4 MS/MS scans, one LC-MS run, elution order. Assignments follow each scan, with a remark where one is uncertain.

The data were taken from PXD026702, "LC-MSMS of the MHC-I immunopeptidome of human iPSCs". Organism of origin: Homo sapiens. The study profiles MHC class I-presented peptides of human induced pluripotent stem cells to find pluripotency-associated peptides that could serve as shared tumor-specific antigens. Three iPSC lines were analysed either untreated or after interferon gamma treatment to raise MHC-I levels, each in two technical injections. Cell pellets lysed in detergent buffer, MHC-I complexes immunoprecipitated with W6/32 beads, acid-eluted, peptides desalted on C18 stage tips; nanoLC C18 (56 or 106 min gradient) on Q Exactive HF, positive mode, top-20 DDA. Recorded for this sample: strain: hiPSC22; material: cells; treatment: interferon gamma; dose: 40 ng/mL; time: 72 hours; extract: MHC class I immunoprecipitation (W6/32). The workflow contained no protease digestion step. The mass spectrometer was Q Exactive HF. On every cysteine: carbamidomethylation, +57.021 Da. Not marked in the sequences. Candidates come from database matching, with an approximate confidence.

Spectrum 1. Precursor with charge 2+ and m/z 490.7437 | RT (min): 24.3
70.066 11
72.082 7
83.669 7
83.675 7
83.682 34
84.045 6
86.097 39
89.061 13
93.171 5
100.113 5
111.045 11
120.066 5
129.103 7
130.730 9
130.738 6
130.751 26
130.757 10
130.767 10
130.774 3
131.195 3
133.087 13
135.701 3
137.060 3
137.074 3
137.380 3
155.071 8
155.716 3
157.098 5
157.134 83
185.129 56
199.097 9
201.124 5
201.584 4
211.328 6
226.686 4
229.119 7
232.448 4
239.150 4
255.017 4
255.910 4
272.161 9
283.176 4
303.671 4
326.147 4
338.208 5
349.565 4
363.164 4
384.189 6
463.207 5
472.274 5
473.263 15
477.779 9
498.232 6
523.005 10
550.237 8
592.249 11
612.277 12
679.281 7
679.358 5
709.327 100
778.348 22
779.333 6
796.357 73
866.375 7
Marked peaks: 70.07 is imm P | 72.08 is imm V | 84.05 is imm E-18 | 86.10 is imm L/I | 157.13 is a2 | 185.13 is b2 | 201.12 is int LS | 229.12 is y2-18 | 272.16 is b3 | 326.15 is int PNN | 384.19 is y3 | 463.21 is int PNNH | 498.23 is y4 | 592.25 is int PNNHE | 612.28 is y5 | 709.33 is y6 | 778.35 is y7-18 | 779.33 is y7-17 | 796.36 is y7
Peptide: ALSPNNHEV - 99%

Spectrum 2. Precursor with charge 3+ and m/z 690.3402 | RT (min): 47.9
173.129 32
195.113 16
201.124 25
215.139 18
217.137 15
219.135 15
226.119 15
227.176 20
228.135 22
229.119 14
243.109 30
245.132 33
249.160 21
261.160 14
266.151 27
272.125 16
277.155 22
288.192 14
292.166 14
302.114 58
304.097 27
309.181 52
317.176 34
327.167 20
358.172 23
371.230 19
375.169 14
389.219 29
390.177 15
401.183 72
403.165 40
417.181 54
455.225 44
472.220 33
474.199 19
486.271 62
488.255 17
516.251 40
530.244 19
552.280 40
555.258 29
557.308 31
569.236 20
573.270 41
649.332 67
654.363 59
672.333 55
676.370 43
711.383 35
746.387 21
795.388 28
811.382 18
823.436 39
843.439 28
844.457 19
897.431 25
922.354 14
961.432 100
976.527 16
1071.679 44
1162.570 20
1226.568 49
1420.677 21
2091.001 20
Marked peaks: 228.14 is b3 | 243.11 is y2-18 | 266.15 is int PPA | 292.17 is int PPP | 358.17 is y3 | 389.22 is int PPPP | 455.23 is y4 | 486.27 is int PPPPP | 552.28 is y5 | 557.31 is int PPAPPP | 649.33 is y6 | 746.39 is y7 | 843.44 is y8 | 897.43 is b10-64 | 961.43 is b10 | 1162.57 is b13-64 | 1226.57 is b13 | 1420.68 is b15
Peptide: GVAGMPPFGM[+15.9949]PPAPPPPPPQN - 70%; alternatively GVAGM[+15.9949]PPFGMPPAPPPPPPQN - 20%
The site of the modification is ambiguous.

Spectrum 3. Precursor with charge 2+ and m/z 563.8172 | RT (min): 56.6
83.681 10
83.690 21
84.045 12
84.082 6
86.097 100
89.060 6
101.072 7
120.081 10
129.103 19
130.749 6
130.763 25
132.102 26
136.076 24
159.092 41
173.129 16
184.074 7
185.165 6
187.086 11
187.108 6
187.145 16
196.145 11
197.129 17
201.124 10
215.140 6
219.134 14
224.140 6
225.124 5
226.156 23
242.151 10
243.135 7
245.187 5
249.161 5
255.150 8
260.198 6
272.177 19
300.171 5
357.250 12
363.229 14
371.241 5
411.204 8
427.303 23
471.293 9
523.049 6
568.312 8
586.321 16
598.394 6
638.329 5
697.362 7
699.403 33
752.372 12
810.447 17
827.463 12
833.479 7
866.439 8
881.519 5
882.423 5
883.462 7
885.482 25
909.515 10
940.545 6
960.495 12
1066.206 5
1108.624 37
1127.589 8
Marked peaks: 84.05 is imm Q-17 | 84.08 is imm K-17 | 86.10 is imm L/I | 101.07 is a1 | 132.10 is y1 | 159.09 is imm W | 224.14 is b2-18 | 225.12 is b2-17 | 242.15 is b2 | 260.20 is y2 | 357.25 is y3 | 411.20 is b3-17 | 471.29 is y4 | 568.31 is y5-18 | 586.32 is y5 | 638.33 is b5-18 | 699.40 is y6 | 752.37 is b6-18 | 885.48 is y7
Peptide: QLWLDNPKI - 99%

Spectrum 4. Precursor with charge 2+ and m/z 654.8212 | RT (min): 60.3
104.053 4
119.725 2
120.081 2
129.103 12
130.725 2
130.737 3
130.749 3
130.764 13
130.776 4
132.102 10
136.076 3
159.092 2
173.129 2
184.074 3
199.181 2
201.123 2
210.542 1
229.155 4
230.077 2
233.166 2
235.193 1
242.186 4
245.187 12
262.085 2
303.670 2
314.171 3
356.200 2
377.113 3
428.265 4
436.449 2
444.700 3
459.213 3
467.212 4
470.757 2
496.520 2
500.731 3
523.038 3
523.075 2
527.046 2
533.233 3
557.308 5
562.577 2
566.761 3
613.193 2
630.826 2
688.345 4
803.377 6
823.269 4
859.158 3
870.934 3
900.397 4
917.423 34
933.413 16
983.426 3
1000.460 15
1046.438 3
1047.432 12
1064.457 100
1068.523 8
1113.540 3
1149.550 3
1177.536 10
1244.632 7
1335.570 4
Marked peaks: 104.05 is imm M | 132.10 is y1 | 159.09 is imm W | 230.08 is int DN | 242.19 is b2 | 245.19 is y2 | 262.09 is int NM[+15.9949] | 377.11 is int DNM[+15.9949] | 428.27 is b3 | 459.21 is b7^2 | 557.31 is b4 | 688.35 is b5 | 803.38 is b6 | 900.40 is b7-17 | 917.42 is b7 | 1000.46 is b8-64 | 1046.44 is b8-18 | 1047.43 is b8-17 | 1064.46 is b8 | 1113.54 is b9-64 | 1149.55 is a9 | 1177.54 is b9
Peptide: KLWEMDNM[+15.9949]LI - 99%